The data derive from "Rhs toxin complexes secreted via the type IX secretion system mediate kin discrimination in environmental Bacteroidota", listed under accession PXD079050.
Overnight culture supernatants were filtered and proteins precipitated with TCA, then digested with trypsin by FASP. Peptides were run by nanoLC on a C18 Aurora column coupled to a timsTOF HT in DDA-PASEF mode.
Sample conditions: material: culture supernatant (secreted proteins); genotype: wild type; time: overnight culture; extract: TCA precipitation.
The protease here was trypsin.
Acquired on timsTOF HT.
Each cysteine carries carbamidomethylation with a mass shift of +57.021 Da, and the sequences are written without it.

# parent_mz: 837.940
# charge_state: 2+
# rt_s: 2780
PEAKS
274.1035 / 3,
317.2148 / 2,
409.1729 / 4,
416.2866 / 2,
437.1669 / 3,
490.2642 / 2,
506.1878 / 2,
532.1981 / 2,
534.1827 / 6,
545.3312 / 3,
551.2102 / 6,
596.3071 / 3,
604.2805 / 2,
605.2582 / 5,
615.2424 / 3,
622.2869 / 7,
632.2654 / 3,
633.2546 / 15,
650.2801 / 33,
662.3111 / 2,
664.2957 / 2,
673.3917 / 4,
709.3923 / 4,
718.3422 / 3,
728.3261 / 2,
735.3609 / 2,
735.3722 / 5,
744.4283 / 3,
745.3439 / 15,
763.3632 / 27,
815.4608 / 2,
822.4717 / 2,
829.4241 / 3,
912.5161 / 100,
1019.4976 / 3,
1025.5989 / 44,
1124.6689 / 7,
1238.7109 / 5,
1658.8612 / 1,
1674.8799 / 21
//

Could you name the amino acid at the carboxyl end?
Lysine, i.e. K.

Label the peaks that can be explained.
y9 = 912.5161 | y10 = 1025.5989 | b6 = 650.2801 | b7 = 763.3632 | p = 1674.8799 | b6-17 = 633.2546 | a6 = 622.2869 | y11 = 1124.6689 | b5 = 551.2102 | b5-17 = 534.1827 | a7 = 735.3722 | y12 = 1238.7109 | a4 = 409.1729 | y6 = 673.3917 | b3 = 274.1035 | p-17(2+) = 829.4241 | b6-18 = 632.2654 | internal PAAQEV = 596.3071 | y7 = 744.4283 | b4 = 437.1669 | y5 = 545.3312 | y4 = 416.2866 | internal YNVL = 490.2642 | y8 = 815.4608 | y3 = 317.2148

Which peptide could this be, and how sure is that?
TGDYNVLPAAQEVLGK - high

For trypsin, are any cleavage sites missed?
No missed cleavages.

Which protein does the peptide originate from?
OmpA-like domain-containing protein (D1631_17665, A0A3M7TMT7), residues 156 to 171; the same sequence is also encoded elsewhere (other genes: 1).

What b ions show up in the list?
b3, b4, b5, b6 and b7.

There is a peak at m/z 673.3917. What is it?
The signal at m/z 673.3917 is annotated y6: the last 6 residues (QEVLGK), charge 1+.